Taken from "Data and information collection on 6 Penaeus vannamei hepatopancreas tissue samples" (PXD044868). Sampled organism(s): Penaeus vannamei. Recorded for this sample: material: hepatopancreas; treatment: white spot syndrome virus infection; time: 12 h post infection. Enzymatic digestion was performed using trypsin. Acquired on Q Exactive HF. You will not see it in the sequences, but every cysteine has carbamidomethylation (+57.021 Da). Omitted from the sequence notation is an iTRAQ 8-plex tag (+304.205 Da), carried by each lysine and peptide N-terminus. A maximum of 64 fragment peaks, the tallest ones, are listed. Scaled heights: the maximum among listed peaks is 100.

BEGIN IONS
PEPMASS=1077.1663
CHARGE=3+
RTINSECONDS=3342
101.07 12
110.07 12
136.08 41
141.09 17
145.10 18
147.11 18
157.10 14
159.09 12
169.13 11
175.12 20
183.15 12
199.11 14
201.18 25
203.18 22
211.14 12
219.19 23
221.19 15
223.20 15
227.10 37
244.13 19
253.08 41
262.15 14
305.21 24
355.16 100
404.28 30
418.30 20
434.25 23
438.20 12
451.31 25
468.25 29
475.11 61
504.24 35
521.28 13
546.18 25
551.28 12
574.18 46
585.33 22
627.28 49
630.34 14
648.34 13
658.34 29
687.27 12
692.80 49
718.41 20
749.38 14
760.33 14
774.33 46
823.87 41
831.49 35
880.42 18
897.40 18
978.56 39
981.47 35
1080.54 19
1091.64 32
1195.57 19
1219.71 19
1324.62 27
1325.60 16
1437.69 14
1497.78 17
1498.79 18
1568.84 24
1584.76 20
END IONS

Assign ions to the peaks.
175.12  y1 +R
262.15  y2 +S
648.34  y6
749.38  y7 +T
880.42  y8 +M
981.47  y9 +T
1080.54  y10 +V
1195.57  y11 +D
1324.62  y12 +E
1437.69  y13 +I
1584.76  y14 +F
434.25  b1 +E
521.28  b2 +S
658.34  b3 +H
504.24  b6(2+) +PHD
244.13  y4-NH3(2+)
630.34  a3
110.07  imm. H
136.08  imm. Y

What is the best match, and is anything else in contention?
ESHPHDMNMYVFIEDVTMTSGIESR
P(correct): 0.99

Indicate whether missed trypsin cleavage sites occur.
The peptide contains none.

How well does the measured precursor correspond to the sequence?
Calc. m/z 1077.1684, error -1.9 ppm.

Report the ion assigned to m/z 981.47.
The peak at m/z 981.47 belongs to y9, i.e. the last 9 residues (TMTSGIESR), charge 1+.

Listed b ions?
b1, b2, b3 and b6.